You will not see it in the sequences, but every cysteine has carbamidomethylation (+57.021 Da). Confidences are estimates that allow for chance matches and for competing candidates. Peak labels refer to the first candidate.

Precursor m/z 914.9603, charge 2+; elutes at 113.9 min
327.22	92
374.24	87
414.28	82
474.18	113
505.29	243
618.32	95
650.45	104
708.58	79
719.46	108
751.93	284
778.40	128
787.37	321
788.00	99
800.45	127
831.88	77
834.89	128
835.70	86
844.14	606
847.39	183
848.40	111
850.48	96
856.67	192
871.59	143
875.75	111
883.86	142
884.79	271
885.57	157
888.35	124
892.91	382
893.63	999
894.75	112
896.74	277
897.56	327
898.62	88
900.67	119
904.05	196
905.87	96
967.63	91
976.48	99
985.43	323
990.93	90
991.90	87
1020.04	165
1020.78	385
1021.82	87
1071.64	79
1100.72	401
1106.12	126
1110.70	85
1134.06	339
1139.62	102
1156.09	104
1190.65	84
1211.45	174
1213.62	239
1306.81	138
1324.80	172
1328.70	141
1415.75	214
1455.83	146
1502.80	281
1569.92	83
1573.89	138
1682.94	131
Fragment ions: b3 327.22, y3 374.24, b4 414.28, y4 505.29, y5 618.32, y12^2+ 708.58, y6 719.46, y13^2+ 751.93, y14^2+ 787.37, y15^2+ 844.14, y7 856.67, precursor-H2O^2+ 905.87, y8-H2O 967.63, y8 985.43, y9 1100.72, b10 1110.70, b11 1211.45, y10 1213.62, b12-H2O 1306.81, b12 1324.80, y11 1328.70, y12 1415.75, b13 1455.83, y13 1502.80, b14 1569.92, y14 1573.89, b15 1682.94
Peptide: (+43.01)-VIASSDLDEHTIMNLK
Confidence: probable
Molecular formula: C77H129N21O28S
Calculated monoisotopic mass: 1827.9037 Da
Backbone bonds with an ion: 15 of 15

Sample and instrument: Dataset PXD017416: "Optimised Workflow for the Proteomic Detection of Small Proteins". Sample organism: Bacillus subtilis subsp. subtilis str. 168. The sample: strain: 168 trp+; material: cells; extract: Lys-C digest; method: LTQ Orbitrap Elite, CID. Fragmentation: CID. Low-resolution MS/MS; allow 0.5 m/z on fragment masses.